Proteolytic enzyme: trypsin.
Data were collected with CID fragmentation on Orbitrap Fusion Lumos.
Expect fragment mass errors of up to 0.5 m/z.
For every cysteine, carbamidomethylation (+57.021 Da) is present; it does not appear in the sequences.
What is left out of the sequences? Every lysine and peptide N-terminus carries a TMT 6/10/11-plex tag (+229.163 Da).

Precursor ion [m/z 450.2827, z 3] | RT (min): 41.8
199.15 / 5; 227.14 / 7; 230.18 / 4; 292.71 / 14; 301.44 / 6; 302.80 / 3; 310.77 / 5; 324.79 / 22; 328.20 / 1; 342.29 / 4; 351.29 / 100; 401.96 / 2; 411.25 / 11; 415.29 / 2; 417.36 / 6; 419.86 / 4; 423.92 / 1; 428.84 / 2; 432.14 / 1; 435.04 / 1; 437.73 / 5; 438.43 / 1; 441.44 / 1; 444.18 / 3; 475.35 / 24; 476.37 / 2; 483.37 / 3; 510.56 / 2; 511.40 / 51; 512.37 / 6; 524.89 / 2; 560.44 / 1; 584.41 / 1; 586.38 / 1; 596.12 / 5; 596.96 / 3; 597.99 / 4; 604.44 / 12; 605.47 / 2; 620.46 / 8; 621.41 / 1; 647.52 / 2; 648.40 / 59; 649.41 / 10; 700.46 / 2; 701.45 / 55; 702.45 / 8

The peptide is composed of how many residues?
The peptide has 8 residues.

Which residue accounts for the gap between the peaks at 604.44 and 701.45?
The gap equals 97.01 and corresponds to proline (P), which has a residue mass of 97.05.

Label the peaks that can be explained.
y4++ at 351.29 | b4 at 648.40 | y4 at 701.45 | b3 at 511.40 | y2 at 475.35 | b4++ at 324.79 | y3 at 604.44 | b4 13C at 649.41 | a4 at 620.46 | y4 13C at 702.45 | b3 13C at 512.37 | b6++ at 437.73 | y4-H2O++ at 342.29 | y5++ at 419.86 | y3++ at 302.80 | a3 at 483.37 | y3 13C at 605.47

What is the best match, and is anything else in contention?
APLHPEKV (confidence 0.99)